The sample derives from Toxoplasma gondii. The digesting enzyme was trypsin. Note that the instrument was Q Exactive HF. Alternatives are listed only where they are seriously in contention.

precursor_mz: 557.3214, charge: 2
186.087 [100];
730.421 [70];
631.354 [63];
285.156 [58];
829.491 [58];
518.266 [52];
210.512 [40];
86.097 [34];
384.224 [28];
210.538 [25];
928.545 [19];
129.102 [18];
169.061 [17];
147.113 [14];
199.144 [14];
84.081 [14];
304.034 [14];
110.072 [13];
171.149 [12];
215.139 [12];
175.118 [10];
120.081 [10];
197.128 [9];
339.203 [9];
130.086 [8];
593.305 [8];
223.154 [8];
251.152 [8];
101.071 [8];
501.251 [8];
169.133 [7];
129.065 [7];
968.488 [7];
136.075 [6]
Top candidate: GQVVVIGATNR
Estimated confidence: very high
Elemental formula: C47H84N16O15
Monoisotopic mass: 1112.6302 Da
Precursor error: -1.8 ppm
Backbone bonds with an ion: 6 of 10
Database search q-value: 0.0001
Protein match: Cell division protein CDC48CY (CDC48CY, A0A125YX45)
Species: Toxoplasma gondii
Order not shown by the fragments: G1-Q2, G7-N10
Peak assignments:
* 175.12 = y1
* 518.27 = y5
* 631.35 = y6
* 730.42 = y7
* 829.49 = y8
* 928.55 = y9
* 186.09 = b2
* 285.16 = b3
* 384.22 = b4
* 169.06 = b2-NH3
* 129.07 = internal GA
* 171.15 = internal VV-CO
* 199.14 = internal VV
* 86.10 = L/I immonium
* 101.07 = Q immonium